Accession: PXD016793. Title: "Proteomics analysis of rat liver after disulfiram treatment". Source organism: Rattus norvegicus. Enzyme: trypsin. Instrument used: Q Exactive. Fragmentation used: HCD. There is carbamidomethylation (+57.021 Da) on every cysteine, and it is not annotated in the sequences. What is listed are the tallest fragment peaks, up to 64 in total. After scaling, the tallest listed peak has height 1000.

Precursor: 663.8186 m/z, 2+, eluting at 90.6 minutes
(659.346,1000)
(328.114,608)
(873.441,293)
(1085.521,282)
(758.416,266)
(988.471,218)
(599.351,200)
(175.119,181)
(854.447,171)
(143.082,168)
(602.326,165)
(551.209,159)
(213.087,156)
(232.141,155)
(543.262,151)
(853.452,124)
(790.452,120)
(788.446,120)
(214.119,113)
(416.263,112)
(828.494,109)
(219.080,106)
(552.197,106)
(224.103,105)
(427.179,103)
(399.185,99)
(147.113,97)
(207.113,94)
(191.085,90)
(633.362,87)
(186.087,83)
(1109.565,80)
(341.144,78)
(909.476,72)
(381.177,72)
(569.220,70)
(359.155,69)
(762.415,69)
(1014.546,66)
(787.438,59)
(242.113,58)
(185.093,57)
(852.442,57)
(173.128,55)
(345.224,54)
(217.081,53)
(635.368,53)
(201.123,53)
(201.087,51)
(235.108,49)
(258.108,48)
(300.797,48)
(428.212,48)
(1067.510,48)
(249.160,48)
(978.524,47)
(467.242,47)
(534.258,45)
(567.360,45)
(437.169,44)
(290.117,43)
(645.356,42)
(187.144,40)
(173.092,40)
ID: (fo)-VNPDDVGGEALGR
Confidence: more likely than not
Assigned peaks: 173.092 (EA-CO internal); 175.119 (y_1); 185.093 (PD-CO internal); 201.087 (EA internal); 213.087 (PD internal); 214.119 (a_2); 224.103 (b_2-H2O); 232.141 (y_2); 242.113 (b_2); 258.108 (GEA internal); 328.114 (PDD internal); 345.224 (y_3); 416.263 (y_4); 437.169 (b_4-NH3); 534.258 (y_11-H2O^2); 543.262 (y_11^2); 551.209 (b_5-H2O); 552.197 (b_5-NH3); 569.220 (b_5); 602.326 (y_6); 659.346 (y_7); 758.416 (y_8); 873.441 (y_9); 988.471 (y_10); 1067.510 (y_11-H2O); 1085.521 (y_11)